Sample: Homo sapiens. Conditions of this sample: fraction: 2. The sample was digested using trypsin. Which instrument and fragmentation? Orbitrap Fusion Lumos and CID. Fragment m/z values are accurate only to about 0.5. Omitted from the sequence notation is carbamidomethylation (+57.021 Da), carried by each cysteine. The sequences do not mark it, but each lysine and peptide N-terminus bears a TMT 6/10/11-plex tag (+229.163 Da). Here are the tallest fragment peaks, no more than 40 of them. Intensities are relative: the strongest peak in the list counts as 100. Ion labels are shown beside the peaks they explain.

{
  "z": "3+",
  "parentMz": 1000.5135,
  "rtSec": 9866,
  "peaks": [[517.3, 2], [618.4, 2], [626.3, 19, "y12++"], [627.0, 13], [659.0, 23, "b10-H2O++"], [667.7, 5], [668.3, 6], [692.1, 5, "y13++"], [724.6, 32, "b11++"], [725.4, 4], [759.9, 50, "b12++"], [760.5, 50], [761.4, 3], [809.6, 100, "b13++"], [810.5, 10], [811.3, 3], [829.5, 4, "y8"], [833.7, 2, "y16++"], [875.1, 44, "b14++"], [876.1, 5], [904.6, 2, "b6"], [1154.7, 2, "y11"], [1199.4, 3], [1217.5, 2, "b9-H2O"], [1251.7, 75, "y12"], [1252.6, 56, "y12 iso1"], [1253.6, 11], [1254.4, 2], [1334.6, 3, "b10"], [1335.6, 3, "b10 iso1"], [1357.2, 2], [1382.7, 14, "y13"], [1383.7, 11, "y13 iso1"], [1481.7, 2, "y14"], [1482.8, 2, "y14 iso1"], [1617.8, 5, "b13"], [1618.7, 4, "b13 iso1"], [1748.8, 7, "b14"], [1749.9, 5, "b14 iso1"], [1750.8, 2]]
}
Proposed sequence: SVLEDMEDSVLAVMPPDIAAEAQALR [90%]
Formula: C126[13C]4H216N31[15N]O44S2
Monoisotopic mass: 2998.5194 Da
Matched intensity: 79%
Bonds covered: 8 of 25
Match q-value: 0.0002
From protein: E3 ubiquitin-protein ligase HUWE1 (HUWE1, Q7Z6Z7)